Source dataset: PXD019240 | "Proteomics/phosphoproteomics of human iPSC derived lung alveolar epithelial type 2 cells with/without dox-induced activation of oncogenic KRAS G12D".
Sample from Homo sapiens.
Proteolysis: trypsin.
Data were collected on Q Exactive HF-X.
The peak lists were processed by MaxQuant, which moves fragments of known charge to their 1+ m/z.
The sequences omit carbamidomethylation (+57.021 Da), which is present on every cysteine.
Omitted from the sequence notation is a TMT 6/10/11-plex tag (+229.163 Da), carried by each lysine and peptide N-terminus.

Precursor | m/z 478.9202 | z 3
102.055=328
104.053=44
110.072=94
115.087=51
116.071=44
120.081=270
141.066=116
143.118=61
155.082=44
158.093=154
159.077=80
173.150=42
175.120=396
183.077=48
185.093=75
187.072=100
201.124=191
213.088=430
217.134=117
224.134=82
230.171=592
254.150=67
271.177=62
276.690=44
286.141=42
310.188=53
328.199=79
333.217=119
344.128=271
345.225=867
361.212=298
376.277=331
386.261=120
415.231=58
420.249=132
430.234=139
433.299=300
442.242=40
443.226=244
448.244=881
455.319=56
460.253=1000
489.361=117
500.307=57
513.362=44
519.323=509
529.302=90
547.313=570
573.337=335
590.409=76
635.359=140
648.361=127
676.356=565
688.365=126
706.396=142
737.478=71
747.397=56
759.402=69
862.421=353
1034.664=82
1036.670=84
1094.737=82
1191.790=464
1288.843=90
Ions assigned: 102.06 = imm E; 104.05 = imm M; 158.09 = y1-17; 159.08 = internal-AD-28; 175.12 = y1; 187.07 = internal-AD; 230.17 = cleaved tag; 271.18 = y2-17; 286.14 = internal-IN[Deamidated]G; 328.20 = y3-17; 333.22 = a1; 345.23 = y3; 361.21 = b1; 420.25 = a2; 430.23 = b2-18; 442.24 = y4-18; 443.23 = y4-17; 448.24 = b2; 460.25 = y4; 519.32 = a3; 529.30 = b3-18; 547.31 = b3; 573.34 = y5; 648.36 = a4; 676.36 = b4; 688.37 = y6; 747.40 = b5; 759.40 = y7; 862.42 = b6
Candidates, best first:
1. MSVEADIN[Deamidated]GLR [0.99]
Modified residues: deamidation on N8
Formula: C57[13C]4H104N15[15N]O21S
Calculated mass: 1433.7387 Da
Precursor error: +0.0 ppm
Backbone bonds with an ion: 9 of 10
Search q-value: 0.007
Neutral mass: 1433.739 Da
Order not shown by the fragments: G9-L10